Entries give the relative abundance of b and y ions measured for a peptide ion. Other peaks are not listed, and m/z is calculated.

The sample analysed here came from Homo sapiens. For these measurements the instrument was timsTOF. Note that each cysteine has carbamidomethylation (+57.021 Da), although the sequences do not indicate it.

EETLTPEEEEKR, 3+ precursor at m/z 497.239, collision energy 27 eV
(303.214; 24) = y2
(410.196; 36) = y6 2+
(432.257; 26) = y3
(458.722; 91) = y7 2+
(509.246; 100) = y8 2+
(561.299; 14) = y4
(565.788; 29) = y9 2+
(574.272; 22) = b5
(616.312; 76) = y10 2+
(690.342; 91) = y5
(819.384; 54) = y6
(916.437; 56) = y7
(1017.485; 19) = y8

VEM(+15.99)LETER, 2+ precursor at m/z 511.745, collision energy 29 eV
(376.154; 37) = b3
(405.209; 71) = y3
(489.238; 28) = b4
(534.252; 60) = y4
(647.336; 100) = y5
(794.371; 51) = y6
(923.414; 32) = y7

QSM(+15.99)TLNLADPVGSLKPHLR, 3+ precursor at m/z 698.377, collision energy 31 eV
(216.098; 1) = b2
(363.133; 10) = b3
(425.262; 6) = y3
(425.767; 15) = y7 2+
(454.277; 14) = y8 2+
(464.181; 10) = b4
(522.315; 54) = y4
(552.338; 65) = y10 2+
(577.265; 13) = b5
(609.851; 30) = y11 2+
(645.370; 50) = y12 2+
(650.410; 11) = y5
(691.308; 12) = b6
(701.912; 26) = y13 2+
(758.933; 100) = y14 2+
(763.494; 11) = y6
(804.392; 4) = b7
(815.475; 31) = y15 2+
(850.526; 10) = y7
(865.999; 27) = y16 2+
(875.429; 9) = b8
(907.547; 16) = y8
(939.517; 16) = y17 2+
(983.033; 11) = y18 2+
(990.456; 6) = b9
(1006.616; 11) = y9
(1103.668; 8) = y10
(1218.695; 10) = y11
(1243.599; 4) = b12
(1289.732; 6) = y12
(1402.817; 3) = y13
(1443.715; 2) = b14

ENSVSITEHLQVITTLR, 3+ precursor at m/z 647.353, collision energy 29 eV
(603.382; 74) = y5
(702.451; 47) = y6
(712.417; 100) = y12 2+
(755.933; 97) = y13 2+
(830.509; 47) = y7
(848.983; 73) = y15 2+
(1209.695; 51) = y10

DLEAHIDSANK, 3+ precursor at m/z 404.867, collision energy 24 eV
(261.156; 20) = y2
(392.701; 26) = y7 2+
(419.225; 16) = y4
(428.220; 24) = y8 2+
(492.741; 44) = y9 2+
(534.252; 100) = y5
(549.283; 25) = y10 2+
(566.257; 19) = b5
(647.336; 26) = y6
(679.341; 20) = b6
(784.395; 24) = y7
(794.368; 4) = b7
(855.432; 13) = y8
(952.437; 16) = b9

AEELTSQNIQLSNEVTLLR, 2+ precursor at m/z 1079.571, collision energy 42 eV
(288.203; 100) = y2
(330.130; 82) = b3
(401.287; 79) = y3
(502.335; 72) = y4
(544.261; 44) = b5
(601.403; 80) = y5
(631.293; 8) = b6
(844.489; 73) = y7
(873.395; 50) = b8
(931.521; 54) = y8
(986.479; 30) = b9
(1044.605; 46) = y9
(1114.537; 30) = b10
(1172.663; 49) = y10
(1227.622; 40) = b11
(1285.747; 16) = y11
(1314.654; 69) = b12
(1614.881; 24) = y14

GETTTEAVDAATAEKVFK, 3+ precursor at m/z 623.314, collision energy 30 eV
(393.250; 38) = y3
(447.258; 41) = y8 2+
(482.777; 62) = y9 2+
(490.214; 10) = b5
(521.345; 31) = y4
(540.290; 53) = y10 2+
(589.824; 33) = y11 2+
(625.343; 43) = y12 2+
(650.387; 38) = y5
(689.864; 37) = y13 2+
(740.388; 100) = y14 2+
(790.912; 34) = y15 2+
(822.472; 41) = y7
(841.436; 27) = y16 2+
(893.509; 47) = y8
(1079.573; 29) = y10
(1178.642; 11) = y11
(1249.679; 22) = y12

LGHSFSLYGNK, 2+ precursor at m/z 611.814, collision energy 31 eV
(261.156; 63) = y2
(308.172; 32) = b3
(395.204; 45) = b4
(481.241; 51) = y4
(542.272; 26) = b5
(594.325; 32) = y5
(629.304; 34) = b6
(681.357; 30) = y6
(742.388; 33) = b7
(828.425; 31) = y7
(905.452; 29) = b8
(915.457; 100) = y8
(1052.516; 15) = y9
(1076.516; 22) = b10

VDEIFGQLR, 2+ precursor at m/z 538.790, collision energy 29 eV
(215.103; 15) = b2
(288.203; 26) = y2
(344.145; 21) = b3
(416.262; 29) = y3
(457.229; 45) = b4
(473.283; 42) = y4
(604.298; 16) = b5
(620.352; 100) = y5
(733.436; 43) = y6
(862.478; 21) = y7
(977.505; 46) = y8

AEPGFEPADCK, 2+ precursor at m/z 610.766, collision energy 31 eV
(355.161; 100) = b4
(502.230; 85) = b5
(590.260; 99) = y5
(719.303; 64) = y6
(799.362; 68) = b8
(866.371; 45) = y7
(923.393; 55) = y8
(1020.445; 97) = y9

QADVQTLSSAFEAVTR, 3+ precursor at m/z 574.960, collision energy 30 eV
(375.235; 70) = y3
(446.272; 100) = y4
(575.315; 68) = y5
(643.305; 8) = b6
(722.383; 55) = y6
(793.420; 41) = y7
(880.452; 67) = y8
(967.484; 80) = y9
(1080.568; 67) = y10

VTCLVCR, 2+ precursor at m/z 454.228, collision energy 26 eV
(335.150; 30) = y2
(434.218; 40) = y3
(547.302; 100) = y4
(707.333; 43) = y5
(808.380; 52) = y6